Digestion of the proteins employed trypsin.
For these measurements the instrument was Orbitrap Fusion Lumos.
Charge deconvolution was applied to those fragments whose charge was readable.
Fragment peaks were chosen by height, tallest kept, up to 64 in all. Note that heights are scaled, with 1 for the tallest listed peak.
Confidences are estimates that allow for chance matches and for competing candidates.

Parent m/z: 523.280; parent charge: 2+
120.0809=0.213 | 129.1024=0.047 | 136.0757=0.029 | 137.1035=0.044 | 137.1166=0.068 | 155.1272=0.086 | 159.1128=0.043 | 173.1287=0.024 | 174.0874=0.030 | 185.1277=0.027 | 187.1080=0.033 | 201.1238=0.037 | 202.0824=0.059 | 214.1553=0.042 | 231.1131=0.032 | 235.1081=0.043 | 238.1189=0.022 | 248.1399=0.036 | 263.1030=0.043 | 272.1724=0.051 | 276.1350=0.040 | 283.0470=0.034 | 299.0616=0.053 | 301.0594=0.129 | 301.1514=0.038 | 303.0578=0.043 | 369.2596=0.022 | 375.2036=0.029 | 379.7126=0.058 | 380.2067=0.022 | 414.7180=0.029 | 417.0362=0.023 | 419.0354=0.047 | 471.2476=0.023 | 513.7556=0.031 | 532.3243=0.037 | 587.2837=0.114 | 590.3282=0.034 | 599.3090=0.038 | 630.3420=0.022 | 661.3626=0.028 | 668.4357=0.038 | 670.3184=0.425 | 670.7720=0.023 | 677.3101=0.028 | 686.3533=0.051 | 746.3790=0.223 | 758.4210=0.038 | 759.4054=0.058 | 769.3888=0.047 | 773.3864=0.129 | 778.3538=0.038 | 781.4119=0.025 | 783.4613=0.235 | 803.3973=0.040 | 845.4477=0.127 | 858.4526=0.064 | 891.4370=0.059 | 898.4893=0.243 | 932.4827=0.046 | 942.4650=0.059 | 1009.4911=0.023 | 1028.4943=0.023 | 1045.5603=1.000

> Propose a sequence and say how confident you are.
FDDK(+8)YTLK(+8) [99%]

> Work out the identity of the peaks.
imm. F	120.0809
imm. Y	136.0757
y1-H2O	137.1166
y1	155.1272
a2	235.1081
b2	263.1030
y3	369.2596
y4	532.3243
y5	668.4357
b5	677.3101
b6	778.3538
y6	783.4613
b7	891.4370
y7	898.4893
precursor	1045.5603

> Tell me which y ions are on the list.
y1, y3, y4, y5, y6 and y7.

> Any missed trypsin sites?
There are none.